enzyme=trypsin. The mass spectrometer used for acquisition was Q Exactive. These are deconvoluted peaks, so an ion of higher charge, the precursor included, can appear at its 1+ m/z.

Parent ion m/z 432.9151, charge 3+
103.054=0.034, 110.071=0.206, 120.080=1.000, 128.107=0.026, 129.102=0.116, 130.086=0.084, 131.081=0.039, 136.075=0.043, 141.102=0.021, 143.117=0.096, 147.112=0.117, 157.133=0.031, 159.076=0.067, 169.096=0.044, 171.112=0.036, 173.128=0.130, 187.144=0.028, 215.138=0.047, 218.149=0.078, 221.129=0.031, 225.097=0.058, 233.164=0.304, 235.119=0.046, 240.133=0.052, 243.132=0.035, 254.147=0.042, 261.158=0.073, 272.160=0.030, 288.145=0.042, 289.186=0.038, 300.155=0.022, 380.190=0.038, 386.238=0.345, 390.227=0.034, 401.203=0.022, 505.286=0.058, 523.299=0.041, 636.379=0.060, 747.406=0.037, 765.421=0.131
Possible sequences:
  FLTGIEIHPAAK - firm
Mods: none; Elemental formula: C61H97N15O16; Calculated monoisotopic mass: 1295.7238 Da; Mass error: -0.2 ppm; Explained intensity: 86%; Bond coverage: 8 of 11; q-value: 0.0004
Ions assigned: {"110.071": "imm(H)", "120.080": "imm(F)", "129.102": "y1-H2O+", "130.086": "y1-NH3+", "131.081": "int TG-CO", "141.102": "int PA-CO", "143.117": "int GI-CO", "147.112": "y1+", "159.076": "int TG", "169.096": "int PA", "171.112": "int GI", "187.144": "int LT-CO", "215.138": "int LT", "218.149": "y2+", "233.164": "a2+", "235.119": "int HP", "240.133": "int PAA", "243.132": "int IE", "261.158": "b2+", "272.160": "y3-NH3+", "289.186": "y3+", "300.155": "int GIE", "380.190": "int EIH", "386.238": "y4+", "401.203": "int TGIE", "523.299": "y5+", "636.379": "y6+", "747.406": "y7-H2O+", "765.421": "y7+"}